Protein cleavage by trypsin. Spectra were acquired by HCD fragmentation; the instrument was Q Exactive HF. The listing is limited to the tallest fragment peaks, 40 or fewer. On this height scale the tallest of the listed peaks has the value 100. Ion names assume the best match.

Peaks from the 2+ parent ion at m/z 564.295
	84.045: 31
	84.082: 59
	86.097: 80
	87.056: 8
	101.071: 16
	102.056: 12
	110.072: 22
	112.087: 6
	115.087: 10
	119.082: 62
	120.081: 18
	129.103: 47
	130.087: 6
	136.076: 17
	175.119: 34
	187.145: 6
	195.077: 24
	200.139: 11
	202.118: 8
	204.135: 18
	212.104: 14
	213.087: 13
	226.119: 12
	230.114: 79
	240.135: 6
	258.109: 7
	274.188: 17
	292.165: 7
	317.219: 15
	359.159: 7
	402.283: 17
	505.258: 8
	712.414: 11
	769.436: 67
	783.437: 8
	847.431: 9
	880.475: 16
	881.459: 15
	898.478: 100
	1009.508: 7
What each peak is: immonium E-H2O 84.045, immonium K-NH3 84.082, immonium Q 101.071, immonium E 102.056, immonium R-NH3 112.087, immonium F 120.081, immonium Y 136.076, y1 175.119, a2 202.118, b2-H2O 212.104, b2-NH3 213.087, b2 230.114, int(QE) 258.109, y2 274.188, int(YK) 292.165, b3 359.159, y3 402.283, y8-NH3²⁺ 505.258, y5 712.414, y6 769.436, y7-H2O 880.475, y7-NH3 881.459, y7 898.478, y8-NH3 1009.508
Sequences that fit:
#1 TQEGFYKVR - almost certain
Modified residues: none; Theoretical neutral mass: 1126.5771 Da; Intensity explained: 63%; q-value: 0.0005; Stretches of unproven order: T1-Q2, F5-Y6